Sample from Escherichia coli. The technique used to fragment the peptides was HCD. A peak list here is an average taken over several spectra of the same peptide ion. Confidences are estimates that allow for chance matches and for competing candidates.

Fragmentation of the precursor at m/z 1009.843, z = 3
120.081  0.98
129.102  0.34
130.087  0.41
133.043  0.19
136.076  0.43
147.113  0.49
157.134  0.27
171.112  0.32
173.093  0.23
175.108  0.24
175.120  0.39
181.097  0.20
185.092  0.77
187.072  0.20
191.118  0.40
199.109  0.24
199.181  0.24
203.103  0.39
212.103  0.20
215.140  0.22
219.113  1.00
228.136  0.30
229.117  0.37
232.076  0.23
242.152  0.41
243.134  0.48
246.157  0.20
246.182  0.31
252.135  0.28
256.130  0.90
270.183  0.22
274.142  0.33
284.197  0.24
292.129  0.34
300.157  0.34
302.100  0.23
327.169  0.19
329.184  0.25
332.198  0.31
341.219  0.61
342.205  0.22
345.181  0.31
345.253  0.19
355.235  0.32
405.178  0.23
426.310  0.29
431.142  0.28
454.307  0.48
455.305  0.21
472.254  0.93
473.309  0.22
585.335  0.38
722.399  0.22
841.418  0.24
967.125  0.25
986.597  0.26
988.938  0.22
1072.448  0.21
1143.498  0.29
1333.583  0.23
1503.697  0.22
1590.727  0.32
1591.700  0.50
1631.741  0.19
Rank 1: TTAAAC(cam)LMTEAPSFANPTALAELSIQVVK with a sodium ion in place of a proton (+21.982 Da); the site is not settled 0.90
Protein match: Aspartate--tRNA ligase (aspS, P21889)
Species: Escherichia coli
Explained peaks: 120.081 imm. F, 129.102 y1-H2O, 130.087 y1-NH3, 133.043 imm. C(cam), 147.113 y1, 175.108 a2, 185.092 b2-H2O, 203.103 b2, 246.182 y2, 256.130 b3-H2O, 274.142 b3, 327.169 b4-H2O, 329.184 internal SIQ, 341.219 internal IQV, 345.181 b4, 345.253 y3, 455.305 y4-H2O, 473.309 y4, 986.597 y9, 1072.448 b10, 1143.498 b11